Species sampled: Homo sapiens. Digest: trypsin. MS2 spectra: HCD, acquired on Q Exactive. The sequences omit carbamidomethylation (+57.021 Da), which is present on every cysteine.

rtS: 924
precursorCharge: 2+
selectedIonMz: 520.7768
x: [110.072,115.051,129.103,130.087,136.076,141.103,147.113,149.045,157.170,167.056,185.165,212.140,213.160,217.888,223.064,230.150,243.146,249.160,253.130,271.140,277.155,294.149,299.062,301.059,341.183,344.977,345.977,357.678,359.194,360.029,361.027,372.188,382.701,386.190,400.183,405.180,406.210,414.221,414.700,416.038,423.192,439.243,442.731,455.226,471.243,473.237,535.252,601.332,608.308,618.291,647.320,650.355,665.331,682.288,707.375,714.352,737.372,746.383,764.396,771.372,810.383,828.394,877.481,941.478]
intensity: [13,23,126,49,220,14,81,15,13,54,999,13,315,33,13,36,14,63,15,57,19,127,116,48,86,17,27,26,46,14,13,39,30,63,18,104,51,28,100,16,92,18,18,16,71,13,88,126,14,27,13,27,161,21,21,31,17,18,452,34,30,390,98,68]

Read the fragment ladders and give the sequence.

Taking the precursor at m/z 520.7768 with its charge of 2+, we get a neutral mass of 1039.539 Da.

The y-ion series, read from the C-terminus, with a start of 19.018 (water plus a proton):
y1 147.113: +128.095 = K
y2 294.149: +147.036 = M(+15.99)
y3 423.192: +129.043 = E
y? 665.331: +242.139 = a gap, perhaps E + L/I, or K + N
y? 828.394: +163.063 = Y
y? 941.478: +113.084 = L/I
Last y -> MH+ (whole peptide): 99.07 = V

Together the steps give VLY<242.139>EM(ox)K, with each open stretch written as its mass. Leu and Ile weigh the same, so both are written L.

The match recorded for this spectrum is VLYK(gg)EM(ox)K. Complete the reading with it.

K(gg) weighs 242.138, for the gap of 242.139.
Its calculated mass is 1039.537 Da, and the precursor gives 1039.539.

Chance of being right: 0.99
Identified fragments: 129.10 (y1-H2O) | 130.09 (y1-NH3) | 136.08 (imm. Y) | 147.11 (y1) | 185.17 (a2) | 213.16 (b2) | 230.15 (y2-CH4SO) | 249.16 (int LY-CO) | 277.16 (int LY) | 294.15 (y2) | 359.19 (y3-CH4SO) | 372.19 (int K(gg)E) | 382.70 (y5-CH4SO 2+) | 405.18 (y3-H2O) | 406.21 (int YK(gg)) | 414.70 (y5 2+) | 423.19 (y3) | 439.24 (y6-CH4SO 2+) | 471.24 (y6 2+) | 535.25 (int YK(gg)E) | 601.33 (b4-NH3) | 647.32 (y4-H2O) | 665.33 (y4) | 682.29 (int YK(gg)EM(ox)) | 764.40 (y5-CH4SO) | 810.38 (y5-H2O) | 828.39 (y5) | 877.48 (y6-CH4SO) | 941.48 (y6)